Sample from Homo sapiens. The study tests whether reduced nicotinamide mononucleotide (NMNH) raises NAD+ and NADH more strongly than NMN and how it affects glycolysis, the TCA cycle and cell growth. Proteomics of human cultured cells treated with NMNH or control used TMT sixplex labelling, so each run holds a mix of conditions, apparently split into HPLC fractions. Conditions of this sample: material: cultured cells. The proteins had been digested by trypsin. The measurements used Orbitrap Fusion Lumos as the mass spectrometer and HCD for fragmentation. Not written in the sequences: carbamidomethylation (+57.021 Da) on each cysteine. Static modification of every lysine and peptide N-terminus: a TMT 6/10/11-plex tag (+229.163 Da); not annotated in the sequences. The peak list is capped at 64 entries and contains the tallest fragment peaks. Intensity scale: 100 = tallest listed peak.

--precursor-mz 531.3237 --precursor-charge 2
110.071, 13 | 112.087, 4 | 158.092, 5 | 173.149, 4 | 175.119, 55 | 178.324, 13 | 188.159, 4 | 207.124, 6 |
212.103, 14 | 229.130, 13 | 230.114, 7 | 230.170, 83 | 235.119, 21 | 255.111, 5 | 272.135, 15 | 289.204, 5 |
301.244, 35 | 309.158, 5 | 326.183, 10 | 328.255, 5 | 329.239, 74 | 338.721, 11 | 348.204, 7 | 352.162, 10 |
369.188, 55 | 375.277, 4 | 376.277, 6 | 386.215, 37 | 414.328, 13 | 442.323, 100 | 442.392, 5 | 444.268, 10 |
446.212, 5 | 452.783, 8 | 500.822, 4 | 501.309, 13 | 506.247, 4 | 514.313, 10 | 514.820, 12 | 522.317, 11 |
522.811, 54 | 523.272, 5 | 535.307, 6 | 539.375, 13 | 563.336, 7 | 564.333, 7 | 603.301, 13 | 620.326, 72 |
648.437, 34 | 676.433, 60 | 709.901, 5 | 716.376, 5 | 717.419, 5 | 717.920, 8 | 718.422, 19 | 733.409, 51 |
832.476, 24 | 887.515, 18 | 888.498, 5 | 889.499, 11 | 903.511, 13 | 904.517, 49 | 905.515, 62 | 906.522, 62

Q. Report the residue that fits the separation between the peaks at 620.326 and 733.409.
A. The gap comes to 113.083. The residue that fits is leucine or isoleucine (L/I), residue mass 113.084.

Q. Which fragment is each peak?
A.
442.323,b_2
230.170,cleaved tag
329.239,b_1
620.326,y_5
676.433,b_4
175.119,y_1
369.188,y_3-NH3
522.811,parent-NH3^2
733.409,y_6
386.215,y_3
301.244,a_1
648.437,a_4
235.119,PH internal
272.135,y_2-NH3
212.103,PN internal
110.071,imm. H
603.301,y_5-NH3
539.375,b_3
414.328,a_2
338.721,b_4^2
522.317,parent-H2O^2
444.268,b_6^2
348.204,LPH internal
207.124,PH-CO internal
446.212,PHPN internal
523.272,y_4
716.376,y_6-NH3
158.092,y_1-NH3
506.247,y_4-NH3
112.087,imm. R-NH3

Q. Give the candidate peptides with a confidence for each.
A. VLPHPNR 0.99

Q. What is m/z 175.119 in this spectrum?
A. The peak at m/z 175.119 is the ion y_1, which here means the last residue (R), charge 1+.

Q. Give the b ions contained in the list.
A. b1, b2, b3, b4 and b6.

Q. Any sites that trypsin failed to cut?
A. There are none.